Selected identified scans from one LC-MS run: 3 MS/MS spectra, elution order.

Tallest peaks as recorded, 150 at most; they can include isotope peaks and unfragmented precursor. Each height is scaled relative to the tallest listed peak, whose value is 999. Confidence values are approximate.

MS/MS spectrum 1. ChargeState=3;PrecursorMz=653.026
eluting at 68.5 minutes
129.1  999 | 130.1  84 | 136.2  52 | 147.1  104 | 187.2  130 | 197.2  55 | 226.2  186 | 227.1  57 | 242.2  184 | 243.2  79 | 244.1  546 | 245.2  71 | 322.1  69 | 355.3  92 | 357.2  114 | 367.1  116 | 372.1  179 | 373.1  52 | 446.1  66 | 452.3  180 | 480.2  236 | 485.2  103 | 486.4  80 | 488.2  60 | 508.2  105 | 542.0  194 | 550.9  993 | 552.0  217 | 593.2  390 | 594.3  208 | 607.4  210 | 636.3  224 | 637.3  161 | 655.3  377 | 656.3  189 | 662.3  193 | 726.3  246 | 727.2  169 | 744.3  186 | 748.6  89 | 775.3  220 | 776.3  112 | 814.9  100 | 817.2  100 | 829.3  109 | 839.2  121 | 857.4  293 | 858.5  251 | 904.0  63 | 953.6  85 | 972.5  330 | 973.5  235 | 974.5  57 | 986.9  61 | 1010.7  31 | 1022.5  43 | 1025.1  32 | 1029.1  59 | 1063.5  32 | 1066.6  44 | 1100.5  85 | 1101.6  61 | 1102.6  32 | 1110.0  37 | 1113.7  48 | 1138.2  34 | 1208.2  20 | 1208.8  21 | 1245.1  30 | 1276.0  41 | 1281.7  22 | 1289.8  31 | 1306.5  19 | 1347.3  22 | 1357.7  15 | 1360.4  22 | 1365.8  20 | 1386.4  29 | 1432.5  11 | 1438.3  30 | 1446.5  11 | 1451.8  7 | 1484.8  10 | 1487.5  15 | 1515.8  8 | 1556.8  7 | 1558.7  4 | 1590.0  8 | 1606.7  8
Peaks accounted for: y1 147.1 | y3(2+) 187.2 | y6 744.3 | y8 972.5 | b11(2+) 607.4 | y1-18 129.1 | y2-18 242.2 | y3-18 355.3 | y4-17 485.2 | y9-18(2+) or b10-18(2+) 542.0 | y9(2+) or b10(2+) 550.9 | b12-18(2+) or b12-17(2+) 655.3 | b7-17 or y6-18 726.3 | y7 or b8 857.4 | y9 or b10 1100.5 | y8 M+1 973.5
Interpretation: LPFNGITNQDLIEEIIK [0.99]
Chemical formula: C89H145N21O28

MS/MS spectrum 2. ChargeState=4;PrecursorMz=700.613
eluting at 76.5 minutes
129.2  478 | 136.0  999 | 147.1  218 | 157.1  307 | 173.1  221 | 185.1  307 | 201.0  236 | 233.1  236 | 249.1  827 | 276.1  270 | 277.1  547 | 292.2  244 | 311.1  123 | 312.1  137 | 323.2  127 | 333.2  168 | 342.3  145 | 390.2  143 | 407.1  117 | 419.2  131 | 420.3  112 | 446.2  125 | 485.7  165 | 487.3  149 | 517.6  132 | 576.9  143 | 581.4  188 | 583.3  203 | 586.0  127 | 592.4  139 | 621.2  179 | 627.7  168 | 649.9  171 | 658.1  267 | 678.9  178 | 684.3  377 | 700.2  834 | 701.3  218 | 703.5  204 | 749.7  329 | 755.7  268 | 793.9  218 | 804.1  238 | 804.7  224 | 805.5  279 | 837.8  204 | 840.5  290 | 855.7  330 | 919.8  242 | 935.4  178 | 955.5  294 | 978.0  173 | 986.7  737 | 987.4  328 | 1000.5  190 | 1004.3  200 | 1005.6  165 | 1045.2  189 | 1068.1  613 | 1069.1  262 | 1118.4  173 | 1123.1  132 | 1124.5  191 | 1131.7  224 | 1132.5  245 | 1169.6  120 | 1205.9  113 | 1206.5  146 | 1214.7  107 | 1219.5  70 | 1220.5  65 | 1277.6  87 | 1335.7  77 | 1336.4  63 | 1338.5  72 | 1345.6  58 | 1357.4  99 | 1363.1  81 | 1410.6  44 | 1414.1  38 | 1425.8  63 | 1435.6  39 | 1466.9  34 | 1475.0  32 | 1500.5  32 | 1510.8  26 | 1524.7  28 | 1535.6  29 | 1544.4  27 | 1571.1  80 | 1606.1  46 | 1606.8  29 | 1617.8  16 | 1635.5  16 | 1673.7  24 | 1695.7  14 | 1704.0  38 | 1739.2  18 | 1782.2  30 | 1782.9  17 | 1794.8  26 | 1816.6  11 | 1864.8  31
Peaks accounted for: y3 333.2 | y4 446.2 | y5 583.3 | y5(2+) 292.2 | y6 684.3 | y8 840.5 | y9 955.5 | y10 1118.4 | y11 1219.5 | y18(2+) 986.7 | y18(3+) 658.1 | y19(2+) 1068.1 | y20(2+) 1132.5 | y21(2+) 1205.9 | b2 277.1 | b3 390.2 | b22(2+) 1277.6 | y1-18 157.1 | y20-18(2+) 1123.1 | b11-17 1345.6 | a2 249.1 | imm Y 136.0 | y11 M+1 1220.5
Interpretation: LYLFQYPIRPASMTYDGVTHLSAR [0.99]
Chemical formula: C129H195N33O35S

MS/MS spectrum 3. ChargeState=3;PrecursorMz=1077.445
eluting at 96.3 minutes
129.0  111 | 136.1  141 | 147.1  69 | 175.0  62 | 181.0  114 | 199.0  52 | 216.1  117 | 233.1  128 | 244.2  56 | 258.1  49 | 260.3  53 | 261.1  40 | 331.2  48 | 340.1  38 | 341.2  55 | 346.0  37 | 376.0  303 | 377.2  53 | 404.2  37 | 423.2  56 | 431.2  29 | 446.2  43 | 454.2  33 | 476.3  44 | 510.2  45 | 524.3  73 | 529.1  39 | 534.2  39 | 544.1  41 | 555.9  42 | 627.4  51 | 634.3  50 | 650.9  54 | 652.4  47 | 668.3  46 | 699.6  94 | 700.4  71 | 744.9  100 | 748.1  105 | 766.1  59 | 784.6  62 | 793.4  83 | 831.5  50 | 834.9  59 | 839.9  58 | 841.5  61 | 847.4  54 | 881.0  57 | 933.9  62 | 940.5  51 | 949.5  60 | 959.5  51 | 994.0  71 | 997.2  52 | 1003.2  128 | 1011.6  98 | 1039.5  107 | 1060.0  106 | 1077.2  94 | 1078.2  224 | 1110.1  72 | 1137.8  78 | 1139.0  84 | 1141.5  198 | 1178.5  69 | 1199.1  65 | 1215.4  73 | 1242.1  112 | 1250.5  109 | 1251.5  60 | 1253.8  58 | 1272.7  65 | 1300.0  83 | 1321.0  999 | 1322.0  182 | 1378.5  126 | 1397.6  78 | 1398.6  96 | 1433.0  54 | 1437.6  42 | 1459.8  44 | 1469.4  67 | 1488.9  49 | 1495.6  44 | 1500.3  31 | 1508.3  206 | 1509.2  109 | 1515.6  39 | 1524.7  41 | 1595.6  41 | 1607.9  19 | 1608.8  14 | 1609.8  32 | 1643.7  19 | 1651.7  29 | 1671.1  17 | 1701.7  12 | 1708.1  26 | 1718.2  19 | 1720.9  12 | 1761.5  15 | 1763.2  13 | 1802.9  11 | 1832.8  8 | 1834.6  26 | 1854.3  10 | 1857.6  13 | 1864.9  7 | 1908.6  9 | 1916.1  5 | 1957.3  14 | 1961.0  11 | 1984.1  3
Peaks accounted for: y1 175.0 | y2 331.2 | y3 446.2 | y12 1495.6 | y12(2+) 748.1 | y17(2+) 1060.0 | y18(2+) 1141.5 | y21(2+) 1321.0 | y22(2+) 1378.5 | y23(2+) 1459.8 | y24(2+) 1508.3 | b2 216.1 | b4 476.3 | b8 949.5 | b2-17 199.0 | imm Y 136.1
Interpretation: SQPYDPNFYDETYDYGGFTMMFDDRR [0.90]
Chemical formula: C144H192N34O48S2

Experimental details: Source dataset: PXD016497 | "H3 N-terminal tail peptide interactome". The sample was taken from Xenopus laevis. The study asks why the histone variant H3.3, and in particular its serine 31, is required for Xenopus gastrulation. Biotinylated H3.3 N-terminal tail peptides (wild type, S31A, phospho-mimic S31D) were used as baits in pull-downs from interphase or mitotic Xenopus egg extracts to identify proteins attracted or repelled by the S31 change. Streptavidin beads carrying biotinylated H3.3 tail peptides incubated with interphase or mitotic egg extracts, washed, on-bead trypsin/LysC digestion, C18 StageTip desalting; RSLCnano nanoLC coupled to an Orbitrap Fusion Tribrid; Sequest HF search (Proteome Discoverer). Sample conditions: material: egg extract; extract: biotinylated H3.3 N-terminal tail peptide pull-down, streptavidin beads. Proteins were proteolysed with trypsin. Fragmentation | HCD. Fragments were measured at unit resolution, so match them within 0.5 m/z.